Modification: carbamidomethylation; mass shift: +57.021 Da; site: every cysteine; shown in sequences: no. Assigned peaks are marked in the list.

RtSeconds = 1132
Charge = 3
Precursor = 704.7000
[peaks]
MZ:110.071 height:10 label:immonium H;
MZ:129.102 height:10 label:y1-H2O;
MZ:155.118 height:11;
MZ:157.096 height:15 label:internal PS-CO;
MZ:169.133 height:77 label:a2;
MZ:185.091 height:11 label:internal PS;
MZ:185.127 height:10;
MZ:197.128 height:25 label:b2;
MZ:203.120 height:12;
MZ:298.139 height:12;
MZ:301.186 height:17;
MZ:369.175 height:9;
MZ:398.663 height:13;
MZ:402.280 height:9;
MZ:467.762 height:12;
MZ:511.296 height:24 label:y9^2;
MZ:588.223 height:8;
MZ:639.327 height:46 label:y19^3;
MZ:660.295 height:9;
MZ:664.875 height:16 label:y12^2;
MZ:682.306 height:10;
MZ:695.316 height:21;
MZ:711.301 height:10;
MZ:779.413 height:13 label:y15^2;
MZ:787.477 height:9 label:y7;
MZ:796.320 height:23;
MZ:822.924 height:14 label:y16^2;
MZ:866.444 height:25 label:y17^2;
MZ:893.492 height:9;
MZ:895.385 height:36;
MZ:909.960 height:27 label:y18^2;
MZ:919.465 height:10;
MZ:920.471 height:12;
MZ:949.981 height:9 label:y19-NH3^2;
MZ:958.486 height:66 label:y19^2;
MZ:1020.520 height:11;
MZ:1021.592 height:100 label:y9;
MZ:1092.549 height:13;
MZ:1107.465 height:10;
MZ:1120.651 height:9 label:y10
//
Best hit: PVPSSSGGDAHVPHGSQVIRK (high, 90%)
Calculated monoisotopic mass: 2111.0872 Da
Error: -4.3 ppm
Explained intensity: 64%
Bond coverage: 9 of 20
Protein: Presequence protease, mitochondrial (PITRM1, Q5JRX3)
Residues: 821-841
Organism: Homo sapiens
Residues whose order the peaks leave open: P1-V2, G7-D9, A10-H11, P13-H14, G15-K21

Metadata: In terms of species, the sample is from Homo sapiens. Enzyme used for proteolysis: trypsin. Fragmentation technique: HCD.